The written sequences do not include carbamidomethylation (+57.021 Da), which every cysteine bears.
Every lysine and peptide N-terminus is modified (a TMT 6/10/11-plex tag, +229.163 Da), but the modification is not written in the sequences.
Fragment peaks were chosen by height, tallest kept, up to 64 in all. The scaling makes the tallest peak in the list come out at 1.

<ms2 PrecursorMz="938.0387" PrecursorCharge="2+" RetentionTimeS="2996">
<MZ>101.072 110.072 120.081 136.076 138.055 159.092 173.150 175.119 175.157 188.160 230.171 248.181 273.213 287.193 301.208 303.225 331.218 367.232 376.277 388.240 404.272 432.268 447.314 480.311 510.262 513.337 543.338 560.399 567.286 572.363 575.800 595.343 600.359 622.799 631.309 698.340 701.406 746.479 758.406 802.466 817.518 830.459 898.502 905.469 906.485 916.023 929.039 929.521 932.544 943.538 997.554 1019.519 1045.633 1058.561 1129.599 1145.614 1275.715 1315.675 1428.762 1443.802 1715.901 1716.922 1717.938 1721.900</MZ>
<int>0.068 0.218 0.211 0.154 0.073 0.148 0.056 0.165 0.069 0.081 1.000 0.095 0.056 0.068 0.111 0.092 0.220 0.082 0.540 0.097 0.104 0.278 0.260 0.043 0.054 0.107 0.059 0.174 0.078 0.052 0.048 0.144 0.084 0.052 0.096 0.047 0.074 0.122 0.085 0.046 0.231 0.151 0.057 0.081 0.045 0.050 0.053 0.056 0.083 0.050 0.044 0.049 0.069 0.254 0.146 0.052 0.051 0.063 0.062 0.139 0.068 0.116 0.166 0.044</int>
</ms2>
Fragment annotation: [(376.277, "y1"), (447.314, "y2"), (560.399, "y3"), (746.479, "y4"), (817.518, "y5"), (932.544, "y6"), (1045.633, "y7"), (1275.715, "y9"), (1443.802, "y11"), (331.218, "b1"), (432.268, "b2"), (600.359, "b4"), (701.406, "b5"), (943.538, "b7"), (1058.561, "b8"), (1129.599, "b9"), (1315.675, "b10"), (1428.762, "b11"), (303.225, "a1"), (404.272, "a2"), (572.363, "a4"), (929.039, "p-18^2"), (929.521, "p-17^2"), (159.092, "immonium W"), (230.171, "cleaved tag")]
What it could be:
* TTPATELDAWLAK (99%)
Mods: only the fixed ones | Formula: C80[13C]8H141N17[15N]2O25 | Calculated mass: 1874.0555 Da | Error: +3.9 ppm | Intensity explained: 57% | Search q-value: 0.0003 | Taxon: Homo sapiens | Neutral mass: 1874.063 Da | Order not fixed by the main ion series: P3-A4

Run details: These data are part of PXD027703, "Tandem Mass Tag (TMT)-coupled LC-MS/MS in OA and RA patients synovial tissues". Material from Homo sapiens was analysed. The sample: run type: fraction series; material: synovial tissue; mixed groups: rheumatoid arthritis pools and osteoarthritis pools; extract: high pH reversed-phase peptide fraction. The sample was digested using trypsin. Acquired on Q Exactive with HCD.